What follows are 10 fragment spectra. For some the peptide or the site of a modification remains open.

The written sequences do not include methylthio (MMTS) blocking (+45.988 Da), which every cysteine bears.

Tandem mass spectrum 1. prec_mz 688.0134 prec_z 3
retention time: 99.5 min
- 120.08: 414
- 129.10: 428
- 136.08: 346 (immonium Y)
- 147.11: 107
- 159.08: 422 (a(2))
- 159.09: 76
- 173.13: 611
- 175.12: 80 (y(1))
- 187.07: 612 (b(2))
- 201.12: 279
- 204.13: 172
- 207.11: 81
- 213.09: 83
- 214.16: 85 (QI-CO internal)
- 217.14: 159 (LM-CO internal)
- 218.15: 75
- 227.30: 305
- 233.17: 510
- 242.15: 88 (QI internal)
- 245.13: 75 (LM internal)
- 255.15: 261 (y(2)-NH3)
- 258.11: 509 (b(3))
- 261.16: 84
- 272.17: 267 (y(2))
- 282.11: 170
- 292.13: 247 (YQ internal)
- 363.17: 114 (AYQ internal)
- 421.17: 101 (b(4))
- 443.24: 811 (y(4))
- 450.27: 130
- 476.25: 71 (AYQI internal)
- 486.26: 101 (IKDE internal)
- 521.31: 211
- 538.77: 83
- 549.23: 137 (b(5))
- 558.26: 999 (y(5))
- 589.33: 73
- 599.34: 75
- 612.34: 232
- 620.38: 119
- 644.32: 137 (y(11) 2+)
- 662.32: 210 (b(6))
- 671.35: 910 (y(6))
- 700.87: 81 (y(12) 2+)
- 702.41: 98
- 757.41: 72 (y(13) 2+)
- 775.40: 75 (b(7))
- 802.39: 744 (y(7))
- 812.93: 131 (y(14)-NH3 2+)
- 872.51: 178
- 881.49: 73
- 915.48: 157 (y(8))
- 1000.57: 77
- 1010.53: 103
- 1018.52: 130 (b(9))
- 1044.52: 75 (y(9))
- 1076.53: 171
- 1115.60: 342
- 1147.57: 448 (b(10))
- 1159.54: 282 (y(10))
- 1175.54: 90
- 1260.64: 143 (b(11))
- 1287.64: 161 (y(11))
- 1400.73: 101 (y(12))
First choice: DAAYQIIKDELMLDGNPR
ID confidence: 99%
PTMs: none | Molecular formula: C89H144N24O30S | Calculated monoisotopic mass: 2061.0201 Da | Order not fixed by the main ion series: D1-A2, G15-N16

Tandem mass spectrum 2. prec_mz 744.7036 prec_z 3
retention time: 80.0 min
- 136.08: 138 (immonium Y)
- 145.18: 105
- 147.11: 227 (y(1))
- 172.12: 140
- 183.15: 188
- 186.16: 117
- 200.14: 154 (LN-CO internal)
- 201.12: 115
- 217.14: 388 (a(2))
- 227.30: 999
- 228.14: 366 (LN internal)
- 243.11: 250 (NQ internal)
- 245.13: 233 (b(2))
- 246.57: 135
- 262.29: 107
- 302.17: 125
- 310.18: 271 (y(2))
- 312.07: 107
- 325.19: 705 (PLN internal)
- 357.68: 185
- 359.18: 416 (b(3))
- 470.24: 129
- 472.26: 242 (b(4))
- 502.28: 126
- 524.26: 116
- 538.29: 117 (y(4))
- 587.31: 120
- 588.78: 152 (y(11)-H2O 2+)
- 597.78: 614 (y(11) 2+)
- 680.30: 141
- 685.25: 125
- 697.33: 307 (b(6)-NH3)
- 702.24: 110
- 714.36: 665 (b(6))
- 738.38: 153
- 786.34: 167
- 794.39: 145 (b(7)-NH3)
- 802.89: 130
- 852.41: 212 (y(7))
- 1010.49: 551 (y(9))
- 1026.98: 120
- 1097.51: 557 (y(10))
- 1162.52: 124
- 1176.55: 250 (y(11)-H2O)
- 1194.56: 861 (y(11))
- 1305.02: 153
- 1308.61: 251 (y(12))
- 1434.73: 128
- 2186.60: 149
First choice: MLNLNQPLNPSGTANEEVYK
ID confidence: 99%
PTMs: none | Molecular formula: C96H154N26O33S | Calculated monoisotopic mass: 2231.0892 Da | Order not fixed by the main ion series: M1-L2, N5-Q6, P7-L8, G12-T13, A14-E16, E17-V18

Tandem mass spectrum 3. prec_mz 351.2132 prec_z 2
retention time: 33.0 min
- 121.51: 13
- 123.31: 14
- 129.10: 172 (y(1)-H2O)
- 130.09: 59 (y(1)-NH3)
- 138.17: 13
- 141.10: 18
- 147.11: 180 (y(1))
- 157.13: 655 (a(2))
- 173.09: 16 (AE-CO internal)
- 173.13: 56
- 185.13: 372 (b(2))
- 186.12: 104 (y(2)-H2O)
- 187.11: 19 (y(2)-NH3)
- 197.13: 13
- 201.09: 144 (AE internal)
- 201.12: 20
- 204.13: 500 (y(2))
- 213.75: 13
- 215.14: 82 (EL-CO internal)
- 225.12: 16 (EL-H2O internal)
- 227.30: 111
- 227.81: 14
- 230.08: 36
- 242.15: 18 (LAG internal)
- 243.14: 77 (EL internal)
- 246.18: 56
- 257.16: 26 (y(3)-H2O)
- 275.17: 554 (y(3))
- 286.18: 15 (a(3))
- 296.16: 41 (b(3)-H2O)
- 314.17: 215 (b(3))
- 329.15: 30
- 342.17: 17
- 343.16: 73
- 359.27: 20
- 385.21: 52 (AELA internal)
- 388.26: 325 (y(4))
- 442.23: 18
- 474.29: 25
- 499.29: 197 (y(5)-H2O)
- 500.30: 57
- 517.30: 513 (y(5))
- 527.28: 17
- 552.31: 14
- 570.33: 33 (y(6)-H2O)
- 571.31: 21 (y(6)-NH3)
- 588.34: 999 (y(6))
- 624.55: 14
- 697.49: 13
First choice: LAELAGK
ID confidence: 99%
PTMs: none | Molecular formula: C31H56N8O10 | Calculated monoisotopic mass: 700.4119 Da | Order not fixed by the main ion series: none

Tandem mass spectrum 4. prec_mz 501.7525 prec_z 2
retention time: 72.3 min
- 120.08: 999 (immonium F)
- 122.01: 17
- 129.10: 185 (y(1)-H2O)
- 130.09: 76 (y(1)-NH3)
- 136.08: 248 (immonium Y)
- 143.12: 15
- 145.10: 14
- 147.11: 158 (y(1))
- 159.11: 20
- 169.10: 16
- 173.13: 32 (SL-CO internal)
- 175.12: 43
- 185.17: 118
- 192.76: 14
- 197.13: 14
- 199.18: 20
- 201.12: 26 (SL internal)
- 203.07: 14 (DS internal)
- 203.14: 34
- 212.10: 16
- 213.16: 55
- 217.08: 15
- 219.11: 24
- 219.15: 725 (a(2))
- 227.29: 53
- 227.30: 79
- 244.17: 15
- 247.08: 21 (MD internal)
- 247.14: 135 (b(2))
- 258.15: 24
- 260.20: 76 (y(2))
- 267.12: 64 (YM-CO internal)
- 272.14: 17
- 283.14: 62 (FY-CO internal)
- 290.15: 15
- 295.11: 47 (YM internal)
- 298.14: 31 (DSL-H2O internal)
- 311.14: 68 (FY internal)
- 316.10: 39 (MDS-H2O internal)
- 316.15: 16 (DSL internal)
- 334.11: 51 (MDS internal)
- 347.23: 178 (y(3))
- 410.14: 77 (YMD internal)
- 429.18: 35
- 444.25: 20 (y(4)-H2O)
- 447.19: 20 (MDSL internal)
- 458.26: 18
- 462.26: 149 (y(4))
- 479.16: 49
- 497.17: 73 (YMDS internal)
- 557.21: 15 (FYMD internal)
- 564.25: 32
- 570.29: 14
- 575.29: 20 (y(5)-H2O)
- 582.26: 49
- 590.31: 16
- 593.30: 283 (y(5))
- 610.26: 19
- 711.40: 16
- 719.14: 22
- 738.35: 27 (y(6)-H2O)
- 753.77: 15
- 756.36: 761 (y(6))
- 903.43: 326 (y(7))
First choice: VFYMDSLK
ID confidence: 99%
PTMs: none | Molecular formula: C47H71N9O13S | Calculated monoisotopic mass: 1001.4892 Da | Order not fixed by the main ion series: none

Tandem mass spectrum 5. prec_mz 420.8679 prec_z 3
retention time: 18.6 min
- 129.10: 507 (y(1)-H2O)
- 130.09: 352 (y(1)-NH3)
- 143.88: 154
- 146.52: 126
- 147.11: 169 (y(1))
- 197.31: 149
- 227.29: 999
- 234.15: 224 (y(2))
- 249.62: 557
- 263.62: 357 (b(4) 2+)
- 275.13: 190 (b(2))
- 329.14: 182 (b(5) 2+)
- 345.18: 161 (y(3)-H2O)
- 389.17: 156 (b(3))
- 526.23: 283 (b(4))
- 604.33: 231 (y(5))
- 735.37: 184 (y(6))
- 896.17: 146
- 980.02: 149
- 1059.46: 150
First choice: HHNHMIQESK
ID confidence: 99%
PTMs: none | Molecular formula: C52H81N19O16S | Calculated monoisotopic mass: 1259.5829 Da | Order not fixed by the main ion series: I6-E8

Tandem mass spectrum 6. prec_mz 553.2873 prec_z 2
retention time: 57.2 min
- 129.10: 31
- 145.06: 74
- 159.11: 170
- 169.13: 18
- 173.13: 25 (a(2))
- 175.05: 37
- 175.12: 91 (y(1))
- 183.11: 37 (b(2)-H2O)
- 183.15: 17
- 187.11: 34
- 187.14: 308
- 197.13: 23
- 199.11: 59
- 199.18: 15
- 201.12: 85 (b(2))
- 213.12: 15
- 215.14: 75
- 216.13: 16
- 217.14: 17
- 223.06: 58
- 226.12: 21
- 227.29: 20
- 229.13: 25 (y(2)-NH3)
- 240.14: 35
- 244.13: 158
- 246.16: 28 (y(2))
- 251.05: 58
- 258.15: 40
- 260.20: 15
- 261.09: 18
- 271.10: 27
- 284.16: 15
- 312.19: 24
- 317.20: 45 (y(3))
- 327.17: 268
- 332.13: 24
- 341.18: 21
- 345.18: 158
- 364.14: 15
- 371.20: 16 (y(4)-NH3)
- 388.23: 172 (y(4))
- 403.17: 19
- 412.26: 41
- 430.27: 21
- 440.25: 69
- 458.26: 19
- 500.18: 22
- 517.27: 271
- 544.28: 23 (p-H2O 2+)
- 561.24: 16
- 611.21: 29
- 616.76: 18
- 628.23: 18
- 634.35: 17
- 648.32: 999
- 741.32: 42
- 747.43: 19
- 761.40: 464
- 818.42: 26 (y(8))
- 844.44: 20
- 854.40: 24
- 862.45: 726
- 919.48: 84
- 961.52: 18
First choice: LSSDLAMAAAR
ID confidence: 75%
Probable co-eluting peptide: SVGDLTSADLK/2 at m/z 553.29, with b(2) 187.11, b(3) 244.13, y(2) 260.20, y(6) 634.35, y(7) 747.43, y(9) 919.48

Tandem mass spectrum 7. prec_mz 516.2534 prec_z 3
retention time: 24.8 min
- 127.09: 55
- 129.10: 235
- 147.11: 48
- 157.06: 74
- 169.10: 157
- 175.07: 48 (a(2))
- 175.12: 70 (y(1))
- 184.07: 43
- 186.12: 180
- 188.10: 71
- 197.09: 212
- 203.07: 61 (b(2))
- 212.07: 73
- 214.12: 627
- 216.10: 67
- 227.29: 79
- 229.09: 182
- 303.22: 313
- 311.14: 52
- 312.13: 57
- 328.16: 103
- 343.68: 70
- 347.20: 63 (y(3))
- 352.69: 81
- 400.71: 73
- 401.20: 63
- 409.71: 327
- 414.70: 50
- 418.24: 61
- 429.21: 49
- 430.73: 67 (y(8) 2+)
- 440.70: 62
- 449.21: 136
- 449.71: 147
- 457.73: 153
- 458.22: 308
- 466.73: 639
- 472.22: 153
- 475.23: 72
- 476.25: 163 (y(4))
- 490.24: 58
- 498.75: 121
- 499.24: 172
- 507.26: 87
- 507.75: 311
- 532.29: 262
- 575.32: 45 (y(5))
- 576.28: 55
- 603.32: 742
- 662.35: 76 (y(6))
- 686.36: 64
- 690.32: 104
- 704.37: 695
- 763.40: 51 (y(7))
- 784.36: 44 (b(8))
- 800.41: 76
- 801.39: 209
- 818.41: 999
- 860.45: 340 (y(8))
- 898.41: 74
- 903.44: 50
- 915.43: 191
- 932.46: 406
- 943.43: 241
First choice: SDNNAGKPTSVEATR
ID confidence: 90%
PTMs: none | Molecular formula: C61H103N21O26 | Calculated monoisotopic mass: 1545.7383 Da | Order not fixed by the main ion series: S1-D2, N3-K7, A13-T14

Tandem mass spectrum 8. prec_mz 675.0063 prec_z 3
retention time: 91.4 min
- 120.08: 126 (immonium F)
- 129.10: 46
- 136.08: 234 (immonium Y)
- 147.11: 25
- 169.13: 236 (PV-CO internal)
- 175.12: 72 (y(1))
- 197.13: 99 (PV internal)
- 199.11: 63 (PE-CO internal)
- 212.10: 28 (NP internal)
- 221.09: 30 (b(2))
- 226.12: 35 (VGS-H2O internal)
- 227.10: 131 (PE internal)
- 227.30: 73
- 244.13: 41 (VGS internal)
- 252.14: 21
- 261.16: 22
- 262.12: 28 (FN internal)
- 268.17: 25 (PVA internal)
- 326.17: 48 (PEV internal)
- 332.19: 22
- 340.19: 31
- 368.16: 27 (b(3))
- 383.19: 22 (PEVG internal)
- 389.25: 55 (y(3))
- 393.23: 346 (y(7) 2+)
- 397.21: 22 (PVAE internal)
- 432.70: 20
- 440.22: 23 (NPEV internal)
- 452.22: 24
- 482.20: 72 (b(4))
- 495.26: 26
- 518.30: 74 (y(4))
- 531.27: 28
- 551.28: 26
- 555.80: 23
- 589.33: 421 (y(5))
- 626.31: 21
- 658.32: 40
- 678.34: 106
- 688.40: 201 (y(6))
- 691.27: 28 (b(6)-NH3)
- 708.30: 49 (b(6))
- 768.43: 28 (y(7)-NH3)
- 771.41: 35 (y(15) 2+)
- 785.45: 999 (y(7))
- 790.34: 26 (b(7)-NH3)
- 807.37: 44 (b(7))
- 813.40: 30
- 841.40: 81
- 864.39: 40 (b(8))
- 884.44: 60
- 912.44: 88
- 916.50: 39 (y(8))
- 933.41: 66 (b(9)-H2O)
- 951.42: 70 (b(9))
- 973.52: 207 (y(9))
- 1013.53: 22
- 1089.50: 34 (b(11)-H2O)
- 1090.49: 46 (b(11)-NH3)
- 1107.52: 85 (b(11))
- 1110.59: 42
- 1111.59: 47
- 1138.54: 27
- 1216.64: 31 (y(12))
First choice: YGFNPEVGSVGMPVAETIR
ID confidence: 99%
PTMs: none | Molecular formula: C90H139N23O28S | Calculated monoisotopic mass: 2021.9881 Da | Order not fixed by the main ion series: Y1-G2, P5-E6, T17-I18

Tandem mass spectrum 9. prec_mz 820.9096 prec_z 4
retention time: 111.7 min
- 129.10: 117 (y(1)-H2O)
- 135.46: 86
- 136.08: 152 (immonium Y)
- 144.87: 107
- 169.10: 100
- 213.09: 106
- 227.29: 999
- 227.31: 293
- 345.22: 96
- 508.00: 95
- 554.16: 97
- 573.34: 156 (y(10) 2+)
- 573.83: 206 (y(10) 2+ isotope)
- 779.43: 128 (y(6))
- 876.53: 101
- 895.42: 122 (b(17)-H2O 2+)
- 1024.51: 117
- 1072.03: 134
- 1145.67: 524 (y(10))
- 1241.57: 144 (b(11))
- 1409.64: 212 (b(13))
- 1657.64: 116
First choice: EDSEEKPPSELPAPATEDNVPGVLYDLLQK
ID confidence: 60%

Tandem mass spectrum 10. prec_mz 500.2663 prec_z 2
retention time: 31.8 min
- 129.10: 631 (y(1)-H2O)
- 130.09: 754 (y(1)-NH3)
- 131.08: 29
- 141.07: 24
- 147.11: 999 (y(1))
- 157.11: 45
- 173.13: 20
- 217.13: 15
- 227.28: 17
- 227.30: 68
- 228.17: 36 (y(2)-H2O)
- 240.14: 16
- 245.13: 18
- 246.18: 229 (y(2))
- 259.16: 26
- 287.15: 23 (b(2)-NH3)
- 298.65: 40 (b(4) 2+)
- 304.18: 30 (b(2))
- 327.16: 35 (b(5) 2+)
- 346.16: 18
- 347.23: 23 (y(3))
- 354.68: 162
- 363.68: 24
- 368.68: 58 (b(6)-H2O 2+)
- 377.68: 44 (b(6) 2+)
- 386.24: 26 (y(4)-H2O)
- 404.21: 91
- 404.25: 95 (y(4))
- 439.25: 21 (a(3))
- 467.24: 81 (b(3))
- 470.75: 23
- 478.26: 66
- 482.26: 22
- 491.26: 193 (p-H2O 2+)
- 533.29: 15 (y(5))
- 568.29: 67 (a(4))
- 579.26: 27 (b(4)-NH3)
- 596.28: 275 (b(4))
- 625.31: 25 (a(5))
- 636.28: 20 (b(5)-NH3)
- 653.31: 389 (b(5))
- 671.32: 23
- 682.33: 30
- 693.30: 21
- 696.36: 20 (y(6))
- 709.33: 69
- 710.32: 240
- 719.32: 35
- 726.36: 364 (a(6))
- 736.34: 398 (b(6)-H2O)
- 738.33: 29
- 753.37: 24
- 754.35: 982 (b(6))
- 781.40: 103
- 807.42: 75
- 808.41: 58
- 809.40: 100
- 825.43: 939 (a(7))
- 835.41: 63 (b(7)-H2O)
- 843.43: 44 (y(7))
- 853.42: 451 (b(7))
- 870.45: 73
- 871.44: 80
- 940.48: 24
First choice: RFYEGTVK
ID confidence: 99%
PTMs: none | Molecular formula: C46H70N12O13 | Calculated monoisotopic mass: 998.5185 Da | Order not fixed by the main ion series: none

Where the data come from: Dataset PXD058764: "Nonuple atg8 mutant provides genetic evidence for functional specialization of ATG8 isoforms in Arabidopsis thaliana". Species: Arabidopsis thaliana. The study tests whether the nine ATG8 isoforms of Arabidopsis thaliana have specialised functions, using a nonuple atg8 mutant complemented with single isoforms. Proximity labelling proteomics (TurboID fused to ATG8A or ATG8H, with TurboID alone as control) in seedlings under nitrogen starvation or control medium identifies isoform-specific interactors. Sample details: strain: Col-0; material: seedlings, 7-day-old; extract: streptavidin pull-down of biotinylated proteins, on-bead trypsin digest. The peptides come from proteins digested with trypsin. Acquisition details: instrument Orbitrap Exploris 480, fragmentation HCD.